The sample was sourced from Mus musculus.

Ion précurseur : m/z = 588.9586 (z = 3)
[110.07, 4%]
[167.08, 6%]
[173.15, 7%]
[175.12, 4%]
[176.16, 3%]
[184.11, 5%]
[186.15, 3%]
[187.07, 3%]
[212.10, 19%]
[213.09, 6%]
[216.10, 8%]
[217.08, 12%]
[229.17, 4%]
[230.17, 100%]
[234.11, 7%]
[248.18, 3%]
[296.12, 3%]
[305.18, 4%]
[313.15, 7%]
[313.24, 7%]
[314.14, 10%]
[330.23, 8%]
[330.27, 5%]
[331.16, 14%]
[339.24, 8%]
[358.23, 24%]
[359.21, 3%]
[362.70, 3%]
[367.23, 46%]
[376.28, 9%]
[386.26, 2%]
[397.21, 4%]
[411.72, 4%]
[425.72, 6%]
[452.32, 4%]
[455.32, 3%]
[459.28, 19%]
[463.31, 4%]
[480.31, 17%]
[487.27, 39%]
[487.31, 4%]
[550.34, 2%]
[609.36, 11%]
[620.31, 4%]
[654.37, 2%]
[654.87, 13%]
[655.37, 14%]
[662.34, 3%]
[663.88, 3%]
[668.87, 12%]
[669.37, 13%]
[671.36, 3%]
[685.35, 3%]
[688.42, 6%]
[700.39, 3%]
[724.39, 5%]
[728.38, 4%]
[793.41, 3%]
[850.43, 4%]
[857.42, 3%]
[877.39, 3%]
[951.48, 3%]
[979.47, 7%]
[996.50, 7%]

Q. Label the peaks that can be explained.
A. 110.07 [imm(H)], 230.17 [tag ion], 305.18 [b3++], 339.24 [a1], 367.23 [b1], 376.28 [y1], 452.32 [a2], 480.31 [b2], 609.36 [b3]

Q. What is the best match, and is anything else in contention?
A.
1. [+229.1629]-HLEVY[+79.9663]QET[+79.9663]K[+229.1629] (confidence 90%)

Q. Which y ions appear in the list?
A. y1.

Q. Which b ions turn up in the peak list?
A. b1, b2 and b3.